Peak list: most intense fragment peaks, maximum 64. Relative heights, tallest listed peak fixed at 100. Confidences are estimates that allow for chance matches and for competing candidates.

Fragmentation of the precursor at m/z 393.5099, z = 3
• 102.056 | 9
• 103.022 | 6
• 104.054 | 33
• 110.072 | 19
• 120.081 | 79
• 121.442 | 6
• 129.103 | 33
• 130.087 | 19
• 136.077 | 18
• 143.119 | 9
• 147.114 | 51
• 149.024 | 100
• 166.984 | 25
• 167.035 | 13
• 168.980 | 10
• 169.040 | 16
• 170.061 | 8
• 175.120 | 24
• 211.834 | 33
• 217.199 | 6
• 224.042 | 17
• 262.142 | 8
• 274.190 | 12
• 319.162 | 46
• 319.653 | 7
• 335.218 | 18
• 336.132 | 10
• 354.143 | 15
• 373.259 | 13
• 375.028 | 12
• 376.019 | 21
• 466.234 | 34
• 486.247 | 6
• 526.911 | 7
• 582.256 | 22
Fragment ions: 147.114 (y1 +K), 262.142 (y2 +D), 319.162 (y3 +G), 466.234 (y4 +F), 354.143 (b3 +SEH), 582.256 (b5 +LD), 129.103 (y1-H2O), 130.087 (y1-NH3), 336.132 (b3-H2O), 102.056 (immonium E), 104.054 (immonium M), 110.072 (immonium H), 120.081 (immonium F)
Shortlist:
* SEHLDMFGDK - confident, 99%
Modified residues: none | Chemical formula: C50H75N13O18S | Theoretical neutral mass: 1177.5074 Da | Share of listed intensity explained: 49% | Bonds covered: 6 of 9 | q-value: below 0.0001 | Organism: Bacillus subtilis | Precursor neutral mass: 1177.508 Da | Order not fixed by the main ion series: S1-H3, L4-D5

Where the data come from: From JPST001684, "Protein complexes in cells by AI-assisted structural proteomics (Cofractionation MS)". The material is from Bacillus subtilis subsp. subtilis str. 168. Sample conditions: strain: 168. The protease here was trypsin. MS/MS acquired on Q Exactive.